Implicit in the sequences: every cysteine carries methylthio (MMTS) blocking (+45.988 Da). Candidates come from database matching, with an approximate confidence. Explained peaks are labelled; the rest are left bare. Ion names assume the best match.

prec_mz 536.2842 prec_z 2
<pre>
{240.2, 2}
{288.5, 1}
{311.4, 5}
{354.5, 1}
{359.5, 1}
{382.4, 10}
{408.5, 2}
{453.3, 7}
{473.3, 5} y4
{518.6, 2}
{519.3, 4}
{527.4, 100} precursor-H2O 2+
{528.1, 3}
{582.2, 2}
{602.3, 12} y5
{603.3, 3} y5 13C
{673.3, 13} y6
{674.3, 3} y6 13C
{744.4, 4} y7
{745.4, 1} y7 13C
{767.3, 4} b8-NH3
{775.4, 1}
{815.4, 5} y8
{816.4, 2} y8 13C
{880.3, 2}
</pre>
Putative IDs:
1. QQAAAENALR, 90%
Molecular formula: C43H74N16O16
Matched intensity: 78%
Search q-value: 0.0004
Source protein: Zasp-like motif domain-containing protein (BEMITA_LOCUS5873, A0A9P0CEX5)
Protein positions: 240-249
Species: Bemisia tabaci

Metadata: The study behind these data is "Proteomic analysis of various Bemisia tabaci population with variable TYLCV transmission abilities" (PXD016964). The sample was sourced from Bemisia tabaci. Whole-body proteomes of nine laboratory-reared whitefly populations from two cryptic species (MEAM1 and MED) differing in their ability to transmit Tomato yellow leaf curl virus were compared. The aim was to find insect and bacterial symbiont proteins associated with efficient virus transmission, with three biological and three technical replicates per population. Recorded for this sample: material: whole adult insects; medium: cotton seedlings. Proteins were proteolysed with trypsin. The instrument was LTQ Orbitrap Velos. Low-resolution MS/MS; allow 0.5 m/z on fragment masses.